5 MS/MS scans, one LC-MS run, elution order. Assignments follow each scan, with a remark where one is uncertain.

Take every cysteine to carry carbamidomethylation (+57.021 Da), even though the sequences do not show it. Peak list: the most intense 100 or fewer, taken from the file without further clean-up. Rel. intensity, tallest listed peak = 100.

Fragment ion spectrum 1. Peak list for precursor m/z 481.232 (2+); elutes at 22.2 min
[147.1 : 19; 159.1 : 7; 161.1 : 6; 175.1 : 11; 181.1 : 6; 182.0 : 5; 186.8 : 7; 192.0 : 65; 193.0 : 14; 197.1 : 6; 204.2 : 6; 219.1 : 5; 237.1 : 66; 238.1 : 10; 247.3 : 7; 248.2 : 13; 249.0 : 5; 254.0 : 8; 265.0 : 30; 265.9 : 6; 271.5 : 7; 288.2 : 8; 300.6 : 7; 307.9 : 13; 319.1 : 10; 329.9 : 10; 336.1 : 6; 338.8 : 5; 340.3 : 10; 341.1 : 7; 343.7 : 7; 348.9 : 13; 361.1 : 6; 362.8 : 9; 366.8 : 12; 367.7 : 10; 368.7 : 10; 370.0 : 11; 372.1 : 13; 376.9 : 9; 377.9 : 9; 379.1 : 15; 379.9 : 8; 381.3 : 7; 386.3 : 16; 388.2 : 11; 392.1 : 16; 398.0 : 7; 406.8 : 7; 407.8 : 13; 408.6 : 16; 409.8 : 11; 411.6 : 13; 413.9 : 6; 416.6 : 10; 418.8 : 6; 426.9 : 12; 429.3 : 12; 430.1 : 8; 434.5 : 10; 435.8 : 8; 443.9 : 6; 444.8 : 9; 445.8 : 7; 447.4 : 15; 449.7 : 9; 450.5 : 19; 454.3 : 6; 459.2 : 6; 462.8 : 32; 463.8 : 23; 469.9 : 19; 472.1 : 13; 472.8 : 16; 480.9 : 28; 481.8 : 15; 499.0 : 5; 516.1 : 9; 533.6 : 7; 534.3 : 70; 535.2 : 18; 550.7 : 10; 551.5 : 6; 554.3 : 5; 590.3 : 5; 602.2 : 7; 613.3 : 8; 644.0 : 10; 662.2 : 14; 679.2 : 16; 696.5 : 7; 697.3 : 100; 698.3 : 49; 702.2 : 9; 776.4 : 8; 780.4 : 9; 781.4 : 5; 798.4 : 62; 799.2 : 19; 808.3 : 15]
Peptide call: no reliable match

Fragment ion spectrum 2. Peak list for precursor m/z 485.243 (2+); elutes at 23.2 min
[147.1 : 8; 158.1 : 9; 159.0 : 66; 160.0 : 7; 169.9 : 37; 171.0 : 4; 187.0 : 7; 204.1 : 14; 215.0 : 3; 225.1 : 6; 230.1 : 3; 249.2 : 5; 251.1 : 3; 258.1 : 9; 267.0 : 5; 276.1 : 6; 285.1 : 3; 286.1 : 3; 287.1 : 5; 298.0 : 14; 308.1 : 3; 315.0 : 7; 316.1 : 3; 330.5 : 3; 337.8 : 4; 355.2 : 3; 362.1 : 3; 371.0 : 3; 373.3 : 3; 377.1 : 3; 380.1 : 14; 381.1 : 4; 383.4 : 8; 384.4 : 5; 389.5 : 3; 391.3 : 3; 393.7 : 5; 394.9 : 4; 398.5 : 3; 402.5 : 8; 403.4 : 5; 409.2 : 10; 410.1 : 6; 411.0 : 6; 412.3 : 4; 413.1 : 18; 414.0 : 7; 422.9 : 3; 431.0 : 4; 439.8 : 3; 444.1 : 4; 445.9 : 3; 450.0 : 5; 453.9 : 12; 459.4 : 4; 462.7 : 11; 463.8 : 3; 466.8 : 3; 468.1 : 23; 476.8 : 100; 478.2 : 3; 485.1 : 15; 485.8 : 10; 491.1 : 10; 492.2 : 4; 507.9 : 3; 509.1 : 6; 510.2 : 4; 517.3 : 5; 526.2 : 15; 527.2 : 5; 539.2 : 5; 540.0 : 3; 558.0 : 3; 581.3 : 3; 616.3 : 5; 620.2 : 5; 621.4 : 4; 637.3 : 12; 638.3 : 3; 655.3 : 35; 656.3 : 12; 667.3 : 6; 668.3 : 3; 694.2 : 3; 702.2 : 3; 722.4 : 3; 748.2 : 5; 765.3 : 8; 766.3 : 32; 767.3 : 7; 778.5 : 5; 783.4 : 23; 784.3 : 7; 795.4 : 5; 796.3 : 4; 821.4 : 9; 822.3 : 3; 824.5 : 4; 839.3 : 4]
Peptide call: WQELHEK, 95%
Calculated mass: 968.4716 Da | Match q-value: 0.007
Explained peaks:
ion	m/z
y1	147.1
y2	276.1
y3	413.1
y4	526.2
y5	655.3
y6	783.4
b2	315.0
b3	444.1
y2-H2O	258.1
y5-H2O	637.3
y6-NH3	766.3
b2-NH3	298.0
b4-H2O	539.2
a2	287.1
y3 isotope	414.0
y4 isotope	527.2
y5 isotope	656.3
y6-NH3 isotope	767.3
y6 isotope	784.3

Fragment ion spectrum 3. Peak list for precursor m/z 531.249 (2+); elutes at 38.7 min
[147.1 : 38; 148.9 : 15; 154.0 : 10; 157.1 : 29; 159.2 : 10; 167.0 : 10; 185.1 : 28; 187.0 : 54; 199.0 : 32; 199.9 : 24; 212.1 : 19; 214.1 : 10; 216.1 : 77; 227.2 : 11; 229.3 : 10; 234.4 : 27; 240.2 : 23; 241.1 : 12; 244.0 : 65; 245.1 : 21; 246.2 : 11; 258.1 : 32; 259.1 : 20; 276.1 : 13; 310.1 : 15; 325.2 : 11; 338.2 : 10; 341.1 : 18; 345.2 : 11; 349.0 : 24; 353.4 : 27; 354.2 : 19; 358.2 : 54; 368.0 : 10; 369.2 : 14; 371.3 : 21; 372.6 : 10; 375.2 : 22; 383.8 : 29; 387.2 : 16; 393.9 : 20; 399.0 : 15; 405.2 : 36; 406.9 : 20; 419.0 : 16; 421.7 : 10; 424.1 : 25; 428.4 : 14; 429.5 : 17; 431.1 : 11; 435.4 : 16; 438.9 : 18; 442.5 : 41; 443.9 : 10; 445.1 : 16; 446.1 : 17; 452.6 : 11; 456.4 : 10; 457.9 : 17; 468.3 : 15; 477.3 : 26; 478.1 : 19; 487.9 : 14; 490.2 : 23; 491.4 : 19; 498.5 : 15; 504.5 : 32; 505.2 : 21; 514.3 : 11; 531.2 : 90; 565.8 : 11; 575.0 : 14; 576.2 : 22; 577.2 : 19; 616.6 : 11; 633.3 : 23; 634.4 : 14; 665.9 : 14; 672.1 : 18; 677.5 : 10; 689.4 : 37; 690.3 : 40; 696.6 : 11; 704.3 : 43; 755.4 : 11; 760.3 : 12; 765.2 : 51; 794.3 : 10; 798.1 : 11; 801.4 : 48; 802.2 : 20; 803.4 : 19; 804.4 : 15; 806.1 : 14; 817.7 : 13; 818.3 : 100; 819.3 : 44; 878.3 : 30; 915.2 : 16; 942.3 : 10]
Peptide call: GWNAEVEEK, 95%
Calculated mass: 1060.4825 Da | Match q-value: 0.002
Explained peaks:
ion	m/z
y1	147.1
y2	276.1
y3	405.2
y5	633.3
y6	704.3
y7	818.3
b2	244.0
b3	358.2
y3-H2O	387.2
b3-NH3	341.1
a2	216.1
imm(W)	159.2
y7 isotope	819.3

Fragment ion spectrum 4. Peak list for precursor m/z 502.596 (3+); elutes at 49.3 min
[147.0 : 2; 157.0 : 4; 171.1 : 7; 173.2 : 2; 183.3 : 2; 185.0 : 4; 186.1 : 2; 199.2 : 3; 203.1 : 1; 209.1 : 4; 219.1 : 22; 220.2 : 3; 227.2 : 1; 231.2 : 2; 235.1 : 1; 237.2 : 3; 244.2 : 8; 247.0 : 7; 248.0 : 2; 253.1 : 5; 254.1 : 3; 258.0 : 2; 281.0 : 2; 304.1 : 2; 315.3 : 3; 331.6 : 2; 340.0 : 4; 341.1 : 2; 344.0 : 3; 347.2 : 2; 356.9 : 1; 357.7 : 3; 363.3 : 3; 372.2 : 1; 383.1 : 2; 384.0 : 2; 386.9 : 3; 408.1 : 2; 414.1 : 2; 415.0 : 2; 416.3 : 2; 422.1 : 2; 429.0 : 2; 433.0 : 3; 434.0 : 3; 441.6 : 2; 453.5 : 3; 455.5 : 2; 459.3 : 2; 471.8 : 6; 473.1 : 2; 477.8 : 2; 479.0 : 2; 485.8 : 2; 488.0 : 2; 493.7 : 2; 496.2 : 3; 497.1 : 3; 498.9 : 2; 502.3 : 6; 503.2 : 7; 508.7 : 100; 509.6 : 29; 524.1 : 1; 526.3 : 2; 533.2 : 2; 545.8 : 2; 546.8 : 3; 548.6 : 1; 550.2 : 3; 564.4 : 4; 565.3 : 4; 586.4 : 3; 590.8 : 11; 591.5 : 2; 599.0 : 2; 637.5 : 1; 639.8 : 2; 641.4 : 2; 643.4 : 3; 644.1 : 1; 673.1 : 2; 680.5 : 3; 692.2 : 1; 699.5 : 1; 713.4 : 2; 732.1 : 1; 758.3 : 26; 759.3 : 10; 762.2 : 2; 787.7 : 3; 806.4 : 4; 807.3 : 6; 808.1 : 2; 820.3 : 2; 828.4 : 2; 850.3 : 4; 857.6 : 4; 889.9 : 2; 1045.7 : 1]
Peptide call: not identified

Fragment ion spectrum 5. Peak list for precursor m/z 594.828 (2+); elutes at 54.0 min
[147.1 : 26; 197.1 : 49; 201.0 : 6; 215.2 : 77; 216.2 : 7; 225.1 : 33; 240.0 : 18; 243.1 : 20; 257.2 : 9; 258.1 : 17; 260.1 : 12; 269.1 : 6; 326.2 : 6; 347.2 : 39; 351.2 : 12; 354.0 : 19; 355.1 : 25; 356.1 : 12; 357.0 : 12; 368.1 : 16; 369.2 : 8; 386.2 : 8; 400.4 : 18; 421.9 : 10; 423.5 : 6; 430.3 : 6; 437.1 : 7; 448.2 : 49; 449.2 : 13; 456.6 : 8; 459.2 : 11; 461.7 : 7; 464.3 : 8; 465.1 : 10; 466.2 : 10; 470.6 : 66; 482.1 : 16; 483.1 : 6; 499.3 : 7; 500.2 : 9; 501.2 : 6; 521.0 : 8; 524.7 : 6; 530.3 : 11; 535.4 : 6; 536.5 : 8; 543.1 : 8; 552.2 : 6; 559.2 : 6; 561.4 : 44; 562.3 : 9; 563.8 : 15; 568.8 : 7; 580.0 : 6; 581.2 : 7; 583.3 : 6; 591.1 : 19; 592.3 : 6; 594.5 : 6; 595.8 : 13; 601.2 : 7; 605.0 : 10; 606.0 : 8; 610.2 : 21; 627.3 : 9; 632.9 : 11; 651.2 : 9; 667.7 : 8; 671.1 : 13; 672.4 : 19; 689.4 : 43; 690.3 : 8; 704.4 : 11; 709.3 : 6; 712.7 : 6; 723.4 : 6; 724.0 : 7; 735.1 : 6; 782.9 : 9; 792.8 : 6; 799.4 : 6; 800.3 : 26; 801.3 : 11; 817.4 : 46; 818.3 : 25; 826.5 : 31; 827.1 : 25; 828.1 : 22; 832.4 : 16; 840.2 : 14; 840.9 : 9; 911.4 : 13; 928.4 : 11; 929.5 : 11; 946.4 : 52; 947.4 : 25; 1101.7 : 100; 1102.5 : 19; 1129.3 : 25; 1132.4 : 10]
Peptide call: ELKELNDSLK, 95%
Calculated mass: 1187.6398 Da | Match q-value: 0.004
Explained peaks:
ion	m/z
y1	147.1
y2	260.1
y3	347.2
y6	689.4
y8	946.4
y9^2+	530.3
b2	243.1
b4	500.2
y5-NH3	559.2
y6-NH3	672.4
y7-H2O	800.3
b2-H2O	225.1
b6-H2O	709.3
b8-H2O	911.4
a2	215.2
y6 isotope	690.3
y7-H2O isotope	801.3
y8 isotope	947.4

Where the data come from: Cleavage enzyme: trypsin. MS instrument: Orbitrap Fusion | fragmentation: HCD. Fragment tolerance: 0.5 m/z.